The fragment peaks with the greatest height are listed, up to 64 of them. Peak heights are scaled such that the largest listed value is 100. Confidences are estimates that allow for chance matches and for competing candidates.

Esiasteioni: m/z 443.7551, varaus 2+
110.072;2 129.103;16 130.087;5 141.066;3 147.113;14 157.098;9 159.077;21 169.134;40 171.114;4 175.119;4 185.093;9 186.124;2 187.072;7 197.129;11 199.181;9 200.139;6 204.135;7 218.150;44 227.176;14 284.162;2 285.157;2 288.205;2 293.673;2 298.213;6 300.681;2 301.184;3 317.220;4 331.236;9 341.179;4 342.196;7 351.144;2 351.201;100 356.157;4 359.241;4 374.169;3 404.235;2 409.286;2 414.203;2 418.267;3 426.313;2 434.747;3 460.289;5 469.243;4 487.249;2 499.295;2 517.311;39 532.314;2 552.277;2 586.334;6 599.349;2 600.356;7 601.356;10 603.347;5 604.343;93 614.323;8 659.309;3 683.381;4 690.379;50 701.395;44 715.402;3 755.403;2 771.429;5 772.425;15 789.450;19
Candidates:
* PVSANTLGK	99%
Elemental formula: C38H67N11O13
Calculated mass: 885.4920 Da
Precursor mass error: +4.1 ppm
Explained intensity: 30%
Cleavages seen: 8 of 8
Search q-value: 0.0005
Protein: Flavoprotein domain-containing protein (MMP0204, Q6M0R5)
Position in protein: 88-96
Cleavage: one end was not made by the enzyme
Peak identities:
690.379 y7
169.134 a2
789.450 y8
129.103 y1-18
772.425 y8-17
147.113 y1
197.129 b2
204.135 y2
771.429 y8-18
603.347 y6
130.087 y1-17
683.381 b7
469.243 b5
317.220 y3
418.267 y4
374.169 internal-SANT
434.747 prec-18^2
284.162 b3
186.124 y2-18
552.277 b6-18
532.314 y5

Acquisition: The study's record names Nitratidesulfovibrio vulgaris str. Hildenborough and Methanococcus maripaludis S2. Conditions of this sample: treatment: monoculture; material: whole cells; medium: CCMA medium, anaerobic, 37 °C; time: stationary phase. Digestion: trypsin. For these measurements the instrument was Orbitrap Exploris 480 and fragmentation was done by HCD.